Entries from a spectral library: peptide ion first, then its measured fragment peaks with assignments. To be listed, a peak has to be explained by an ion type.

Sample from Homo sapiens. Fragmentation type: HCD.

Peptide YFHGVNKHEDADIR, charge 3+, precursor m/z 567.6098
110.072   210 immonium H
120.081   59 immonium F
136.076   167 immonium Y
175.119   77 y1
195.088   43 int. HG
243.145   22 int. NK
257.140   17 int. FH-CO
271.176   29 y2-NH3
283.144   210 a2
285.133   45 int. FH
288.203   999 y2
294.157   23 int. HGV
311.139   28 b2
408.199   21 int. HGVN
428.201   104 y7²⁺
430.186   51 b3-H2O
448.197   133 b3
464.232   302 y12³⁺
474.268   65 y4
483.241   31 b8-H2O²⁺
492.245   21 b8²⁺
513.256   32 y13³⁺
513.589   44 y13³⁺ 13C
561.936   22 prec-NH3³⁺
589.294   73 y5
604.288   27 b5
627.315   177 y11²⁺
687.333   25 y12-NH3²⁺
695.843   166 y12²⁺
707.312   133 b12²⁺
718.335   188 b6
846.425   28 b7
855.396   115 y7
1097.532   19 y9
Probability: 99%

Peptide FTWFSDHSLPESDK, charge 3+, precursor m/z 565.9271
110.072   83 immonium H
120.081   999 immonium F
129.102   118 y1-H2O
130.086   105 y1-NH3
147.113   162 y1
159.092   430 immonium W
221.128   525 a2
227.102   42 int. PE
249.123   164 b2
262.140   98 y2
288.135   135 y5²⁺
306.160   147 int. WF-CO
334.155   48 int. WF
340.124   42 int. SDH
349.172   250 y3
417.192   50 b3-H2O
429.159   90 int. PESD
456.725   116 y8²⁺
478.215   53 y4
514.238   42 y9²⁺
522.230   53 int. TWFS
548.750   51 y10-H2O²⁺
557.256   70 y5-H2O
557.753   181 y10²⁺
575.266   632 y5
622.284   112 y11-H2O²⁺
631.288   522 y11²⁺
669.299   56 b5
688.350   117 y6
715.324   71 y12-H2O²⁺
715.817   216 y12-NH3²⁺
724.328   517 y12²⁺
774.849   173 y13²⁺
775.375   362 y7
912.441   123 y8
1027.467   55 y9
1114.499   206 y10
1261.568   102 y11
Probability: 99%

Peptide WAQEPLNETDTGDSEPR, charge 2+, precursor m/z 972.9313
159.091   138 immonium W
183.148   26 int. PL-CO
200.102   28 int. AQ
211.143   14 int. PL
230.130   35 a2
255.145   15 y2-NH3
258.127   26 b2
272.171   248 y2
325.185   35 int. PLN
329.144   95 int. AQE
369.153   28 b3-NH3
386.182   296 b3
454.230   23 int. EPLN
487.229   64 a4
488.245   194 y4
498.194   119 b4-NH3
515.225   240 b4
603.272   24 y5
660.298   126 y6
670.301   22 int. PLNETD
706.818   80 y13-H2O²⁺
715.821   325 y13²⁺
761.338   185 y7
822.369   27 b7-NH3
835.366   87 y15-H2O²⁺
844.376   36 y15²⁺
876.365   116 y8
879.889   26 y16²⁺
977.419   266 y9
1088.434   27 y10-H2O
1106.449   187 y10
1220.502   211 y11
1333.586   35 y12
1412.626   54 y13-H2O
1430.638   999 y13
1541.678   26 y14-H2O
1559.693   135 y14
Probability: 99%